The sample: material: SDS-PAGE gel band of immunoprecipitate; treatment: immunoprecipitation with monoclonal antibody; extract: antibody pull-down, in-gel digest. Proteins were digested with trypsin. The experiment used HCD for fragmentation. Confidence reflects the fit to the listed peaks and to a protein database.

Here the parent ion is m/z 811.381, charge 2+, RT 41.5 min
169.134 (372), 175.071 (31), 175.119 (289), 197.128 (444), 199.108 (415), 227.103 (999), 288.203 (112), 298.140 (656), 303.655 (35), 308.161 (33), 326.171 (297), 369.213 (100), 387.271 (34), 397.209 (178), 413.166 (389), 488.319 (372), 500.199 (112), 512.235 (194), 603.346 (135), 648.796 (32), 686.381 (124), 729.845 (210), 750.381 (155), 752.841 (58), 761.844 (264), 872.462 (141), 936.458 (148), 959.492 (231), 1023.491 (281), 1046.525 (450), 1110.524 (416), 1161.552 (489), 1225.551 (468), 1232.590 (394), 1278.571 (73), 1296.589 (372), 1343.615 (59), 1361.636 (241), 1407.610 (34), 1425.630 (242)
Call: VPEAN(deam)SSWM(ox)DTVIR, 99%
Modified residues: deamidation on N5 and oxidation on M9; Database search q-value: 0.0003; Measured neutral mass: 1620.747 Da; Order not shown by the fragments: none
Peak labels: 169.134 [a_2+] | 175.071 [int(SS)] | 175.119 [y_1+] | 197.128 [b_2+] | 199.108 [int(PE-CO)] | 227.103 [int(PE)] | 288.203 [y_2+] | 298.140 [int(PEA)] | 308.161 [b_3-H2O+] | 326.171 [b_3+] | 369.213 [a_4+] | 387.271 [y_3+] | 397.209 [b_4+] | 413.166 [int(PEAN(deam))] | 488.319 [y_4+] | 500.199 [int(PEAN(deam)S)] | 512.235 [b_5+] | 603.346 [y_5+] | 648.796 [y_11++] | 686.381 [y_6-CH4SO+] | 729.845 [y_13-CH4SO++] | 750.381 [y_6+] | 752.841 [y_13-H2O++] | 761.844 [y_13++] | 872.462 [y_7-CH4SO+] | 936.458 [y_7+] | 959.492 [y_8-CH4SO+] | 1023.491 [y_8+] | 1046.525 [y_9-CH4SO+] | 1110.524 [y_9+] | 1161.552 [y_10-CH4SO+] | 1225.551 [y_10+] | 1232.590 [y_11-CH4SO+] | 1278.571 [y_11-H2O+] | 1296.589 [y_11+] | 1361.636 [y_12-CH4SO+] | 1407.610 [y_12-H2O+] | 1425.630 [y_12+]